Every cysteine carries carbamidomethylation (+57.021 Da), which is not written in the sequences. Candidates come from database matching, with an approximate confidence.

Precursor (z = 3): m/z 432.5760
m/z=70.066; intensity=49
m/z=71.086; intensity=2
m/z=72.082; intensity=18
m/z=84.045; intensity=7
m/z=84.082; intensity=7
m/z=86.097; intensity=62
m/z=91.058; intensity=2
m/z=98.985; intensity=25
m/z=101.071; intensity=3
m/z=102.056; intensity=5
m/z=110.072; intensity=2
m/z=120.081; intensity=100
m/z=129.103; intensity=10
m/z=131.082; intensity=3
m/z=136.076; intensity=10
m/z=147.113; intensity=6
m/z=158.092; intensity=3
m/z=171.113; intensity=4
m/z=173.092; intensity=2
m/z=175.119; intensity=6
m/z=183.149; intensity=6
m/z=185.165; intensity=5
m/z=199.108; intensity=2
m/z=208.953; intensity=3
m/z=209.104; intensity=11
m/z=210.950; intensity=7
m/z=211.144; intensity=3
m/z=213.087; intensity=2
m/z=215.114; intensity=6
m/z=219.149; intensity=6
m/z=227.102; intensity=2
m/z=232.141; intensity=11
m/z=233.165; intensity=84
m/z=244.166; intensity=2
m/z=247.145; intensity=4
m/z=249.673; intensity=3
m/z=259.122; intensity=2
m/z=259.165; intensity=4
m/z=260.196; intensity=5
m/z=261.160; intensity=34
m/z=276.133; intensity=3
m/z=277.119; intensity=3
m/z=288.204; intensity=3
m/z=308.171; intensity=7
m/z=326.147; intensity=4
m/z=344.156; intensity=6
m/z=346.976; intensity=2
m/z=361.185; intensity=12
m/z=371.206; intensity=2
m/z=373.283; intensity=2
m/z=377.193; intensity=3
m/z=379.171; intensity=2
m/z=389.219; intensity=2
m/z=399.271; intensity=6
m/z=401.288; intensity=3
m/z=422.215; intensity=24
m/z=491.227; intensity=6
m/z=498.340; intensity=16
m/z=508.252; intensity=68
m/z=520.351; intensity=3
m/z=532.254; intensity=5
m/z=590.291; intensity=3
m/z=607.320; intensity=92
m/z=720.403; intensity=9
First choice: AHVNPEQFLLK
Confidence in the match: probable
Elemental formula: C60H94N16O16 | Calculated mass: 1294.7034 Da | Error: +2.2 ppm | Explained intensity: 40% | Source protein: Mitochondrial 54S ribosomal protein YmL10/YmL18 (MRPL10, Q59ZI7) | Location: 189-199 | Measured neutral mass: 1294.706 Da | Residues the ladder does not order: A1-H2, P5-Q7
Ions assigned: immonium P = 70.07, immonium V = 72.08, immonium E-H2O = 84.05, immonium K-NH3 = 84.08, immonium L/I = 86.10, immonium Q = 101.07, immonium E = 102.06, immonium H = 110.07, immonium F = 120.08, y1-H2O = 129.10, y1 = 147.11, b2 = 209.10, y2 = 260.20, b3 = 308.17, y3 = 373.28, internal-QFL = 389.22, b4 = 422.22, y4 = 520.35

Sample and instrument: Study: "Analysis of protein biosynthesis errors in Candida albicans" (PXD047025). The sample originates from Candida albicans. Glass-bead lysis, then 12% SDS-PAGE with 8 gel fractions per lane and in-gel tryptic digestion. C18 nanoLC with a 92 min gradient on a Q Exactive, DDA top-10 HCD. Reinjections used exclusion lists of the most abundant peptides. The sample: strain: T0; genotype: wild type; material: cells; medium: YPD; time: exponential phase (OD 1.0-1.5). Enzyme: trypsin. Data acquired on Q Exactive.